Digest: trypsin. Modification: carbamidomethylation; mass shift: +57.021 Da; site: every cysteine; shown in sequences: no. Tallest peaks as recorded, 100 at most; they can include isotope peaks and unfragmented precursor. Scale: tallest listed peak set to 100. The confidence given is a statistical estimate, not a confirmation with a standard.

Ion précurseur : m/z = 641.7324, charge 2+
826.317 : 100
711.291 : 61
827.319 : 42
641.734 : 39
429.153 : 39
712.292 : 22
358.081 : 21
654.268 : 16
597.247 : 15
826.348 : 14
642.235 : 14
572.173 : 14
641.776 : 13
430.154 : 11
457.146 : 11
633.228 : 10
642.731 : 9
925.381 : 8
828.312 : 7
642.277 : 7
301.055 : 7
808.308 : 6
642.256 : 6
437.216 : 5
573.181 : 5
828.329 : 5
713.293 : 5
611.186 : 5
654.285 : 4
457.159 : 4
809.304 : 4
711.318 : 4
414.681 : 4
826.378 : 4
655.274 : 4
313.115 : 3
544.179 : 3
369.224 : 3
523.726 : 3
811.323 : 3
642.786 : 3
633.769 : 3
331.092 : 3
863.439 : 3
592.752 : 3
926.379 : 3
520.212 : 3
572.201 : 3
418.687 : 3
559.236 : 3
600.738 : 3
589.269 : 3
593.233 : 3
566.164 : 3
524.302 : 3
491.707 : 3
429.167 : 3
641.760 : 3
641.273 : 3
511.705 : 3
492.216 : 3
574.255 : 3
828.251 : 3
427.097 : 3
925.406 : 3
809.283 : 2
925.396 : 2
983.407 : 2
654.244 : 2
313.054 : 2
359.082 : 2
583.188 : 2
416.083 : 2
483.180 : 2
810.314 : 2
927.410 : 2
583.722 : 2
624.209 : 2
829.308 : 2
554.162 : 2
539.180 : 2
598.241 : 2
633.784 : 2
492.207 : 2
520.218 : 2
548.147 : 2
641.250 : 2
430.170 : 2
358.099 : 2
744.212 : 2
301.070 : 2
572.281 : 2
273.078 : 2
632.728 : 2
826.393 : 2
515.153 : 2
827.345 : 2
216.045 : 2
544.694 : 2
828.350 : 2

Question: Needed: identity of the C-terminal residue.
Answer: Residue: arginine (R).

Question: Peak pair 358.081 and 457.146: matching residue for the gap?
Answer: The gap is 99.065, which matches valine (V), residue mass 99.068.

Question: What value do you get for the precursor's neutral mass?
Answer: M = (m/z − 1.00728) × 2 = 1281.450 Da.

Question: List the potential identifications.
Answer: Y[+79.9663]GGVDGGCFDR, probability 99%

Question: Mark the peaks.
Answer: 826.317 = y7; 711.291 = y6; 641.734 = precursor(2+); 429.153 = a4; 712.292 = y6 13C; 358.081 = b3; 654.268 = y5; 597.247 = y4; 642.235 = precursor(2+) 13C; 572.173 = b5; 430.154 = a4 13C; 457.146 = b4; 642.731 = precursor(2+) 13C2; 925.381 = y8; 808.308 = y7-H2O; 437.216 = y3; 573.181 = b5 13C; 713.293 = y6 13C2; 611.186 = b6-H2O; 809.304 = y7-H2O 13C; 655.274 = y5 13C; 544.179 = a5; 926.379 = y8 13C; 491.707 = y9(2+); 511.705 = y10-NH3(2+); 809.283 = y7-NH3; 359.082 = b3 13C; 810.314 = y7-H2O 13C2; 554.162 = b5-H2O; 492.207 = y9(2+) 13C; 520.218 = y10(2+); 632.728 = precursor-H2O(2+); 216.045 = a1

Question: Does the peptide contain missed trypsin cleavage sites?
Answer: There are none.

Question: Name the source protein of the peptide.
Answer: DDB1- and CUL4-associated factor 1 (DCAF1, Q9Y4B6), residues 1063 to 1073.

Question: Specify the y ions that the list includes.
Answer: y3, y4, y5, y6, y7, y8, y9 and y10.